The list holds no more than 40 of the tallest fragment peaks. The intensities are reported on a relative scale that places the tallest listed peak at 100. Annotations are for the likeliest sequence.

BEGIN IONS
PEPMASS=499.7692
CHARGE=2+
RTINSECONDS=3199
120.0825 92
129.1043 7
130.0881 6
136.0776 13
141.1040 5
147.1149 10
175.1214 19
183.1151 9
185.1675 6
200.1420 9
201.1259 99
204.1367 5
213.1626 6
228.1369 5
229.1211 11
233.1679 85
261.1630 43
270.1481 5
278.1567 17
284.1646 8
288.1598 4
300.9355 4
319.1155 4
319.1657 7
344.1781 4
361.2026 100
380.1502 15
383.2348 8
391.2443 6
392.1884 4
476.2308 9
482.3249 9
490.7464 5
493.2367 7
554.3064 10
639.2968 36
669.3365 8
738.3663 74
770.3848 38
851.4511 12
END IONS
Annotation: 175.1214 (y1), 361.2026 (y2), 476.2308 (y3), 639.2968 (y4), 738.3663 (y5), 851.4511 (y6), 261.1630 (b2), 344.1781 (y2-NH3), 233.1679 (a2), 185.1675 (int(LV-CO)), 213.1626 (int(LV)), 120.0825 (imm(F)), 136.0776 (imm(Y))
Rank 1: FLVYDWR
Confidence: high, 90%
Mods: none | Formula: C50H67N11O11 | Theoretical neutral mass: 997.5022 Da | Share of listed intensity explained: 61% | Bonds covered: 6 of 6 | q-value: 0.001 | Order not shown by the fragments: none

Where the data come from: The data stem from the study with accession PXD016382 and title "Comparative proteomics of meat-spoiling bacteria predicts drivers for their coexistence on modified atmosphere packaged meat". Experimental condition: material: bacterial cells; medium: meat simulation medium; time: exponential growth phase. The digesting enzyme was trypsin. Spectra were acquired by HCD fragmentation; the instrument was Q Exactive HF-X.